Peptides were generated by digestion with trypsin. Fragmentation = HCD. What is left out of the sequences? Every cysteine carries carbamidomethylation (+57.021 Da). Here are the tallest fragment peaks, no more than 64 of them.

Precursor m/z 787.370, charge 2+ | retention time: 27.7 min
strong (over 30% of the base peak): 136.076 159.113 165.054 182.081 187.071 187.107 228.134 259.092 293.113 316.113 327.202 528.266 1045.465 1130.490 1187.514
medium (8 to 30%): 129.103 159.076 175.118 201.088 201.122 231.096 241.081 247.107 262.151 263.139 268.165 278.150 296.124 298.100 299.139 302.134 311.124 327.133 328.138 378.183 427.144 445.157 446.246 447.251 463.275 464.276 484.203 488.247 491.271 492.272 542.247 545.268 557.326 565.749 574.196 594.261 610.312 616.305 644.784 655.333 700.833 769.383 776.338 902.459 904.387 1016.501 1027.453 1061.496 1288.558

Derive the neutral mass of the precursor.
1572.725 Da, i.e. (m/z − 1.00728) × 2.

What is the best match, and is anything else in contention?
  VSVTGPEQCAGPQ[+0.9840]SR | fairly confident

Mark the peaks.
159.113 -> a2, 175.118 -> y1, 187.107 -> b2, 262.151 -> y2, 268.165 -> b3-H2O, 488.247 -> y4, 545.268 -> y5, 565.749 -> y10 2+, 594.261 -> y11 2+, 616.305 -> y6, 644.784 -> y12 2+, 776.338 -> y7, 904.387 -> y8, 1130.490 -> y10, 1187.514 -> y11, 1288.558 -> y12

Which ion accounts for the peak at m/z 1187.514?
m/z 1187.514 is labelled y11, which refers to the last 11 residues (GPEQCAGPQSR), charge 1+.

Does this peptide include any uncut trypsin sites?
None were missed.

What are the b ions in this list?
b2.